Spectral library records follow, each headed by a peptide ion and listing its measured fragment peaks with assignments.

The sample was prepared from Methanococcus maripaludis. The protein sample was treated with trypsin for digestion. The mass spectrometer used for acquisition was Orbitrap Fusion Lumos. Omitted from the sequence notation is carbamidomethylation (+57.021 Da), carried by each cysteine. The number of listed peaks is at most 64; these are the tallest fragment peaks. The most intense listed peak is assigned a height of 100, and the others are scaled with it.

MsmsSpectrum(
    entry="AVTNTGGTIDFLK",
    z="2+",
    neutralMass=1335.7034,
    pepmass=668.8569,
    productMz=np.array([120.080,129.101,130.085,136.074,143.117,147.111,171.076,171.111,173.127,175.118,178.299,187.106,188.101,198.086,199.069,200.138,201.122,216.096,221.127,226.118,226.153,228.132,229.117,235.107,244.164,254.149,260.195,271.141,272.159,299.133,317.144,343.160,359.028,407.263,461.279,467.254,487.253,522.290,524.276,524.772,554.273,566.287,570.290,574.800,575.293,602.311,635.373,651.323,659.849,660.346,736.420,781.398,793.439,798.394,850.462,912.438,933.497,951.508,1047.537,1048.521,1065.553,1148.583,1149.576,1166.595]),
    intensity=np.array([18,31,14,9,94,36,6,46,15,11,14,6,6,7,8,7,27,52,12,7,7,8,7,7,43,9,41,6,16,13,16,8,7,50,7,10,12,72,9,11,9,10,7,23,26,7,20,9,14,16,11,8,27,8,100,11,11,64,8,9,29,7,16,44]),
    annotation=["Imm-F","y1-H2O","y1-NH3","","a2","y1","","b2","internal VT-CO","","","","internal TN-CO","internal TN-H2O","","","internal VT","internal TN","","","","","internal ID","","a3","b3-H2O","y2","","b3","internal TNT-H2O","internal TNT","","","y3","","y9-H2O 2+","b5","y4","y10-H2O 2+","","","","","y11-H2O 2+","y11-NH3 2+","","y5","","precursor-H2O 2+","precursor-NH3 2+","y6","","y7","b9-NH3","y8","b10-H2O","y9-H2O","y9","y10-H2O","y10-NH3","y10","y11-H2O","y11-NH3","y11"]
)
P(correct): 0.99

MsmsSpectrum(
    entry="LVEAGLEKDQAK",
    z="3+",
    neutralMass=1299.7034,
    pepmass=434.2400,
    productMz=np.array([98.983,102.054,120.080,129.101,130.085,136.075,141.101,143.117,147.112,149.227,149.236,149.260,155.081,157.133,158.092,169.096,171.112,173.091,173.128,175.118,183.075,185.164,201.122,210.949,213.159,218.149,229.118,240.133,289.161,319.172,329.183,338.182,402.246,416.224,425.715,444.219,445.238,461.233,480.761,487.264,515.256,517.273,536.277,539.255,540.264,545.279,581.284,589.328,590.335,594.816,596.280,597.280,616.305,644.299,668.344,682.331,697.329,698.327,702.377,718.370,719.375,743.371,889.480,960.514]),
    intensity=np.array([22,24,20,61,29,28,17,65,33,13,13,12,17,17,14,15,17,26,37,93,25,100,44,17,16,16,25,26,24,14,14,21,15,25,18,47,25,19,28,17,30,27,35,12,18,37,12,18,19,17,18,53,13,12,16,18,13,48,20,21,26,14,25,22]),
    annotation=["","Imm-E","","y1-H2O","y1-NH3","","","","y1","","","","","","","","","","","","","a2","y2-NH3","","b2","y2","","","","","y3-NH3","","","","","","","y4","","","","","","","","","","y5","","","","","","","","","","","","y6","","","",""]
)
P(correct): 0.99

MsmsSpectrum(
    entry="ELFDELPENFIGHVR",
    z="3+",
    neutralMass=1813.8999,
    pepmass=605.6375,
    productMz=np.array([102.054,120.080,136.075,171.148,175.118,183.148,197.127,199.107,215.138,217.080,217.098,225.123,227.102,233.163,235.107,243.133,244.165,245.076,263.102,274.186,282.180,341.145,358.161,372.189,392.144,411.244,441.212,451.243,459.219,460.220,468.266,486.758,487.218,505.229,517.273,526.770,534.781,535.283,581.349,591.323,591.825,607.301,656.347,672.356,682.328,700.333,713.859,718.341,728.415,787.390,810.905,842.459,843.461,928.475,954.472,971.502,972.502,981.499,982.486,983.475,999.511,1052.537,1068.552,1069.556]),
    intensity=np.array([6,73,6,11,17,7,30,12,100,9,5,9,18,5,13,24,8,39,42,8,5,15,7,7,41,7,6,5,5,7,51,5,13,7,5,5,60,94,27,13,26,37,8,5,6,10,19,12,14,17,15,25,27,6,5,16,21,5,7,7,11,8,58,99]),
    annotation=["a1","Imm-F","","","y1","","","internal PE-CO","a2","internal DE-CO","","b2-H2O","internal PE","","internal FD-CO","b2","","internal DE","internal FD","y2","","internal PEN","internal DEL","b3-H2O","internal FDE","y3","","y4-NH3","","","y4","","b4-H2O","b4","","","y9 2+","","y5","y10 2+","","","","","","","","","y6","","","y7","y7 isotope","","y8-NH3","y8","","","","","","","y9",""]
)
P(correct): 0.99

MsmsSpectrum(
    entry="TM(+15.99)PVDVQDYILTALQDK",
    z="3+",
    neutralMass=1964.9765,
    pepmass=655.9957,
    productMz=np.array([120.080,129.101,130.086,136.075,147.112,175.086,178.327,181.096,183.076,197.127,201.122,214.052,215.140,228.131,242.149,243.133,244.092,244.164,249.090,251.103,262.140,268.164,271.139,299.171,312.154,315.203,343.160,372.186,373.171,390.195,445.203,503.282,560.236,574.317,585.273,616.333,645.306,646.322,650.677,651.330,654.311,659.307,675.366,682.391,701.845,729.417,733.398,751.380,788.449,832.963,833.453,850.428,858.459,885.946,901.531,902.389,902.561,903.374,973.469,974.488,1065.439,1066.448,1121.565,1456.664]),
    intensity=np.array([62,23,11,100,17,23,16,12,12,18,18,21,18,12,15,17,28,38,20,22,18,22,13,16,37,13,12,11,27,21,16,51,36,47,12,14,12,13,27,70,30,29,81,13,14,15,34,16,88,16,12,34,11,12,36,50,15,20,16,22,15,19,12,14]),
    annotation=["","y1-H2O","y1-NH3","Imm-Y","y1","","","","","internal PV","","","internal LT","internal VQ","internal LQ","","internal QD","","b2","","y2","","","","internal PVD","","internal DVQ","y3-H2O","y3-NH3","y3","","y4","b5","y5","","","","","","","internal PVDVQD","b6","y6","","","","","","y7","","","","","","y8","b8","","","","","b9","b9 isotope","",""]
)
P(correct): 0.99

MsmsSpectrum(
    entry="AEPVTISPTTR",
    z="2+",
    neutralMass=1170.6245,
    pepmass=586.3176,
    productMz=np.array([86.096,102.054,110.071,129.102,136.075,144.080,147.112,155.081,169.060,169.133,173.091,175.118,180.986,186.087,187.143,197.127,201.086,201.122,207.112,215.137,235.107,246.181,256.092,280.164,298.138,298.175,327.129,350.133,383.265,393.247,398.204,411.259,457.237,474.265,477.272,483.221,486.278,506.269,543.289,544.278,561.296,593.323,605.294,607.789,610.290,619.353,621.288,647.276,647.776,657.329,665.319,674.379,721.863,743.425,747.408,757.414,775.425,787.376,846.482,874.492,903.497,971.543,1014.538,1018.522]),
    intensity=np.array([4,2,3,3,12,3,4,5,3,45,11,4,3,4,2,27,10,6,10,2,2,2,2,9,5,14,4,3,2,3,2,2,4,13,10,2,46,2,2,3,35,2,2,2,2,2,2,2,2,3,3,26,2,2,13,3,100,3,2,17,2,26,2,2]),
    annotation=["Imm-L/I","Imm-E","","","","","","","","internal PV-CO","a2","y1","","","internal TI-CO","internal PV","b2","internal VT","","internal TI","","","","internal PVT-H2O","b3","internal PVT","","","","","","internal PVTI","y4-NH3","y4","y9-H2O 2+","","y9 2+","","y5-H2O","","y5","b6-H2O","","","","","","","","","","y6","","","","y7-H2O","y7","","","y8","","y9","",""]
)
P(correct): 0.99

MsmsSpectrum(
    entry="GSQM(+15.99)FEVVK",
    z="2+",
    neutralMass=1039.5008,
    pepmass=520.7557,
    productMz=np.array([84.044,84.080,86.096,99.055,101.070,117.065,120.080,127.049,129.101,130.085,136.075,141.101,145.060,147.112,169.096,173.091,175.118,183.075,195.075,200.102,201.086,201.123,216.097,229.117,240.133,246.180,255.107,259.074,277.117,295.109,297.107,299.060,345.248,359.239,376.185,406.142,407.725,408.219,424.152,428.722,439.724,448.729,458.307,465.722,474.290,479.751,488.755,503.234,511.750,523.221,535.185,587.348,621.358,677.333,704.395,716.389,768.391,800.461,815.425,839.380,840.385,841.368,879.422,896.449]),
    intensity=np.array([27,19,26,21,42,20,17,12,38,49,16,20,23,100,33,17,21,15,22,20,14,13,12,12,22,70,19,20,26,11,15,17,35,20,20,14,12,15,18,11,41,19,14,11,25,16,13,26,44,11,15,14,70,12,35,26,66,26,19,13,38,21,16,15]),
    annotation=["Imm-E-H2O","Imm-K-NH3","","","Imm-Q","a2","Imm-F","b2-H2O","y1-H2O","y1-NH3","","","b2","y1","","","","","","","","internal EV-CO","internal SQ","internal EV","","y2","b3-H2O","","internal FE","internal M(+15.99)F","","","y3","","y6-NH3 2+","internal M(+15.99)FE-H2O","","","internal M(+15.99)FE","","y7-H2O 2+","y7 2+","","","y4","","precursor-CH4SO 2+","","precursor-H2O 2+","internal M(+15.99)FEV","","","y5","","y6-CH4SO","","y6","","","","","","y7-NH3","y7"]
)
P(correct): 0.99